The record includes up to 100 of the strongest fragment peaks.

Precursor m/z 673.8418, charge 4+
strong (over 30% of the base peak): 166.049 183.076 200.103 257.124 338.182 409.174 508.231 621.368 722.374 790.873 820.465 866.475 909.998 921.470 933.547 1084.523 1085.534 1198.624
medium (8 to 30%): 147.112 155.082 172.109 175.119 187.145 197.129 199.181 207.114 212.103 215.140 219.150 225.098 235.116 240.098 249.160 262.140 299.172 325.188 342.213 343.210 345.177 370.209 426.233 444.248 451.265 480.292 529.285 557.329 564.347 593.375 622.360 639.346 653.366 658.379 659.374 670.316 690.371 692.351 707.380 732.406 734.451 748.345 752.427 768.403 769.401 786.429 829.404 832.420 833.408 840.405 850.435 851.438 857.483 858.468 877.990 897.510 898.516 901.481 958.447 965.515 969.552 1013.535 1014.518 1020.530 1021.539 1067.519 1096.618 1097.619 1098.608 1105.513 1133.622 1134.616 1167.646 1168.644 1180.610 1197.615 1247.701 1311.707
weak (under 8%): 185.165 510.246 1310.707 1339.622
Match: IPSQLNVNFVGPSPHFEHYWPAR - probable, 90%
PTMs: none; Calculated mass: 2691.3346 Da; Precursor mass error: +1.3 ppm; Explained intensity: 15%; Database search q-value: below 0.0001; Protein's organism: Rattus norvegicus; Residues the ladder does not order: I1-Q4, L5-N6, G11-S13, P14-H15, P21-A22
Ion assignments: 790.873 -> y13²⁺, 866.475 -> b8, 343.210 -> y3, 670.316 -> y10²⁺, 1105.513 -> y8, 1013.535 -> b9, 829.404 -> y6, 653.366 -> b6, 529.285 -> y4, 692.351 -> y5, 752.427 -> b7, 958.447 -> y7, 175.119 -> y1, 840.405 -> y14²⁺, 426.233 -> b4, 172.109 -> y3²⁺, 1339.622 -> y10
Looks chimeric with: AQGLISHIIYAQTLVM(+15.99)DK [z=3] - 147.112 -> y1, 200.103 -> b2, 257.124 -> b3, 262.140 -> y2, 370.209 -> b4, 409.174 -> y3, 707.380 -> b7, 722.374 -> y6, 820.465 -> b8, 850.435 -> y7, 921.470 -> y8, 933.547 -> b9, 1096.618 -> b10, 1167.646 -> b11, 1197.615 -> y10, 1310.707 -> y11

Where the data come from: Sample: Rattus norvegicus. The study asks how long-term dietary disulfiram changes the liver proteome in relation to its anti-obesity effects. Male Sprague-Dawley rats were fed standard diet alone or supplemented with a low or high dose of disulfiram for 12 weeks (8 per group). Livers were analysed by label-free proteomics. The sample: strain: Sprague-Dawley; material: liver; treatment: none (standard diet alone); dose: 0 mg/kg body weight; medium: standard diet; time: 12 weeks. Enzymatic digestion was performed using trypsin. Acquisition: HCD on Q Exactive.